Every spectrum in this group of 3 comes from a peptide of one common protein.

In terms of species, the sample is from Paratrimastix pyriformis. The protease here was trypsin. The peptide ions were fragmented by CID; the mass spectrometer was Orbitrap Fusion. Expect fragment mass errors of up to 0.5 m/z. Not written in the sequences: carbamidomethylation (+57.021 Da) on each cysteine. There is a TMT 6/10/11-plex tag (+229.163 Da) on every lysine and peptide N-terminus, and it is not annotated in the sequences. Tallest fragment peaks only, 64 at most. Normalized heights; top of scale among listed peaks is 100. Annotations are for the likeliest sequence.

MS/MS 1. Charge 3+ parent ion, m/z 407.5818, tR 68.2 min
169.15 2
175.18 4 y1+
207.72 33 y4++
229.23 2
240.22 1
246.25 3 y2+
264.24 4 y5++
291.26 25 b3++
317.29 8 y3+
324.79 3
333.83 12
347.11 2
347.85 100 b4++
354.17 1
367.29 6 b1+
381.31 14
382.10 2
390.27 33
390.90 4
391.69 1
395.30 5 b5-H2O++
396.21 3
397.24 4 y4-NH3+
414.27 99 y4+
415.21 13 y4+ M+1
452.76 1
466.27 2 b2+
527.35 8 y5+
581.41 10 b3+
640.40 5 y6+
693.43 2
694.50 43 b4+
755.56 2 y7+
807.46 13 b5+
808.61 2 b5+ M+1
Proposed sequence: HVDLLPAAR (0.99)

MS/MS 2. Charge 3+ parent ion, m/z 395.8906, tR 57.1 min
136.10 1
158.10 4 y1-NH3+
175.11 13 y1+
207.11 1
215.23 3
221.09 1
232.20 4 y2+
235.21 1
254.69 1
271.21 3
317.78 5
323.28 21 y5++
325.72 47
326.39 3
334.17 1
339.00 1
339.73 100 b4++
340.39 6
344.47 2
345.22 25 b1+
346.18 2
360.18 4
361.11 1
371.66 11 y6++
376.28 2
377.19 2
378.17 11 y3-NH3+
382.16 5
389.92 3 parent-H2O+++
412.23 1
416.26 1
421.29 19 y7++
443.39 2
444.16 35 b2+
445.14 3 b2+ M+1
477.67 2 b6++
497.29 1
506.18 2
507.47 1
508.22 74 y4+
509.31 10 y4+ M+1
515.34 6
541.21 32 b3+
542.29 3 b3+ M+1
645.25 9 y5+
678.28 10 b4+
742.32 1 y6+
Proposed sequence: DVPHIYGR (0.99)

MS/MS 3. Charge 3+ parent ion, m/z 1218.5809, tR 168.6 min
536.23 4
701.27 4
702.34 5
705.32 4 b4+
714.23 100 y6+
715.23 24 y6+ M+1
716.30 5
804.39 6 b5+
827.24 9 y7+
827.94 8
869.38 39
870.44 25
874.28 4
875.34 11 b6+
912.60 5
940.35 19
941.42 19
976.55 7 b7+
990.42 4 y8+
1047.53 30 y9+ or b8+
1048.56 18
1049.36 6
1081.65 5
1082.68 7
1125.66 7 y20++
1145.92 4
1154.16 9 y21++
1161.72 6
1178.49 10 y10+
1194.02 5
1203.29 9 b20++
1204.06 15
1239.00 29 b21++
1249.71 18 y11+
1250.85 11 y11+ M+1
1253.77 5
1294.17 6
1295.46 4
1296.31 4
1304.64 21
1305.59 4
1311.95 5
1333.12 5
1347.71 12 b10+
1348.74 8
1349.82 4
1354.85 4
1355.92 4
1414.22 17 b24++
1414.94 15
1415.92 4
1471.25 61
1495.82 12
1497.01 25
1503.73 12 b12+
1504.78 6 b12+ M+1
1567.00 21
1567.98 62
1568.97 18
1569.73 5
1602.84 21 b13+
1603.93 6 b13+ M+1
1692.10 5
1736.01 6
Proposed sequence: EEGCVATANWGVVSCLDDLVAMGYIPQQEGR (0.99)

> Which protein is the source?
D-alanine--D-alanine ligase (PAPYR_10366, A0ABQ8U680).

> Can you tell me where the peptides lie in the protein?
EEGCVATANWGVVSCLDDLVAMGYIPQQEGR (716-746), HVDLLPAAR (747-755), DVPHIYGR (840-847).

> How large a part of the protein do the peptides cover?
The covered part amounts to 48 of 980 residues (5%).